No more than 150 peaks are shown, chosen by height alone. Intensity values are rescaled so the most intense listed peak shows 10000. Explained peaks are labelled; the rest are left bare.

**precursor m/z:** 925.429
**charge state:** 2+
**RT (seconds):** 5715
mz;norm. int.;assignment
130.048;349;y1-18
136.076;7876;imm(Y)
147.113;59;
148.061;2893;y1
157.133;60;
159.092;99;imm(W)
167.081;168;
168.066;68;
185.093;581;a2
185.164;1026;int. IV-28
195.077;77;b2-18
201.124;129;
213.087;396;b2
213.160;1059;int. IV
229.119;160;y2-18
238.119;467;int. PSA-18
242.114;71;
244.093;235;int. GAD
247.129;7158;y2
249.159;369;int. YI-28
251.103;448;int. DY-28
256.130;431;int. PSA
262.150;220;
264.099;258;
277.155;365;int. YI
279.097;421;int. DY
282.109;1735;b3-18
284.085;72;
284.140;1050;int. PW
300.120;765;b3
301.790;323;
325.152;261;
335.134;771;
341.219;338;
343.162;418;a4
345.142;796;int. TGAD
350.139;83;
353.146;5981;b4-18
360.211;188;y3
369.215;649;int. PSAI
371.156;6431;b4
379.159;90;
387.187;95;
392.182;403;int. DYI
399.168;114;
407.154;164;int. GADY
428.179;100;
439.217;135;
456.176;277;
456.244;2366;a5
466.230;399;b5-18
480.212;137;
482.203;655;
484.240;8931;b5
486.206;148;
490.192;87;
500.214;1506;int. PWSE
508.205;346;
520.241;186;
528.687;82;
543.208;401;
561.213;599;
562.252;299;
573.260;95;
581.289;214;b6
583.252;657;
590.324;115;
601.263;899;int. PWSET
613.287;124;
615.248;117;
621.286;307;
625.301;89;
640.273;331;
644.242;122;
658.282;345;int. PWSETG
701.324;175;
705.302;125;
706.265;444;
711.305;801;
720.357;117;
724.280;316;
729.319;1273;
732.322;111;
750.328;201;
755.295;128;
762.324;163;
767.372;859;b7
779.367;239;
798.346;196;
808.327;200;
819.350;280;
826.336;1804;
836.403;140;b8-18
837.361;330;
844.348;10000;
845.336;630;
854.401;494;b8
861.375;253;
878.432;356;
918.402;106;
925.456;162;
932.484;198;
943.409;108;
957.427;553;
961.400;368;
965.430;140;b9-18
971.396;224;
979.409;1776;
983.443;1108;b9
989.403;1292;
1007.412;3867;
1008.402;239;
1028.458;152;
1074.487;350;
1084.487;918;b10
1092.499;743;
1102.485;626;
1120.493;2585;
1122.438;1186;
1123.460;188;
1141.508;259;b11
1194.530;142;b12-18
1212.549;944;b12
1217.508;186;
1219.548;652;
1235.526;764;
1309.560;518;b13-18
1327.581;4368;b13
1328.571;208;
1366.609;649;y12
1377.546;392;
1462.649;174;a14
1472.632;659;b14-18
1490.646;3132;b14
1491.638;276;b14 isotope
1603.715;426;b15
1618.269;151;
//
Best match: DPSAIPWSETGADYIVE
ID confidence: 99%
Elemental formula: C83H120N18O30; Intensity explained: 62%; Measured neutral mass: 1848.843 Da; Specificity: one end was not made by the enzyme

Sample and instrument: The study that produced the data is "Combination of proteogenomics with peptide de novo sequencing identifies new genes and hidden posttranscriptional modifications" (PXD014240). Derived from Sordaria macrospora. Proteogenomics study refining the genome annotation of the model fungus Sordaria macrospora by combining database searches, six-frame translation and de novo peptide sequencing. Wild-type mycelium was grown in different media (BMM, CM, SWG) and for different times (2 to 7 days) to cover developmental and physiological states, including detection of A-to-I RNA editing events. Sample conditions: strain: R19027 (wild type); genotype: wild type; genome: PRJNA391581; material: mycelium; time: 7 days; medium: BMM liquid medium; method: trypsin digestion, pH 8. Proteins were digested with trypsin.